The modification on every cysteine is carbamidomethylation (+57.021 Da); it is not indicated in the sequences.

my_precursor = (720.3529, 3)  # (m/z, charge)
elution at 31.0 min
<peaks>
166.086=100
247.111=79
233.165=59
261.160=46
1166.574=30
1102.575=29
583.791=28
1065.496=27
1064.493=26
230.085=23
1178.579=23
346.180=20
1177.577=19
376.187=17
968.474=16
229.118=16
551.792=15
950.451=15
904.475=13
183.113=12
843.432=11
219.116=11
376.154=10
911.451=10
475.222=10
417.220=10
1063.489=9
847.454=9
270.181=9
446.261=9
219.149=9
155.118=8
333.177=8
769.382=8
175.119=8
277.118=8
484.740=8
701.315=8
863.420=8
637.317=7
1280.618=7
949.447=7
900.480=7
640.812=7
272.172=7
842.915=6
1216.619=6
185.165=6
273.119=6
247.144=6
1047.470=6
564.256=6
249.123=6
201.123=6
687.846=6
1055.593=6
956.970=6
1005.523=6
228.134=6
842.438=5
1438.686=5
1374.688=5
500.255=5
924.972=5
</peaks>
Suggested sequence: VM[Oxidation]VEFVSANPTGPLHM[Oxidation]GNAR
Posterior probability: 0.99
Molecular formula: C92H147N27O29S2; Calculated monoisotopic mass: 2158.0299 Da; Explained intensity: 46%; Bond coverage: 13 of 19; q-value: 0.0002; Order not fixed by the main ion series: V1-M2, S7-A8, P10-T11, P13-L14, G17-A19
What each peak is:
y1 175.12
b2-CH4SO 183.11
a2 219.12
b2 247.11
int(SAN) 273.12
b3 346.18
int(M[Oxidation]VE) 376.15
int(VEF) 376.19
y4 417.22
b4 475.22
y9++ 484.74
y5-CH4SO 500.26
y11-CH4SO++ 551.79
y5 564.26
y11++ 583.79
y6-CH4SO 637.32
y12++ 640.81
y6 701.32
y15++ 769.38
y16++ 842.92
y8-CH4SO 847.45
y9-CH4SO 904.48
y8 911.45
y18-CH4SO++ 924.97
y18++ 956.97
y9 968.47
y10-CH4SO 1005.52
y11-CH4SO 1102.58
y11 1166.57
y12-CH4SO 1216.62
y12 1280.62
y14-CH4SO 1374.69
y14 1438.69

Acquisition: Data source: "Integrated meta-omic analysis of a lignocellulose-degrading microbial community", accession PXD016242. Experimental condition: organism: SEM1b microbial consortium (Ruminiclostridium thermocellum, Coprothermobacter proteolyticus, Methanothermobacter thermautotrophicus and others); material: cells from culture; medium: spruce cellulose medium; time: 23 h. Enzyme: trypsin. Data were collected with HCD fragmentation on Q Exactive.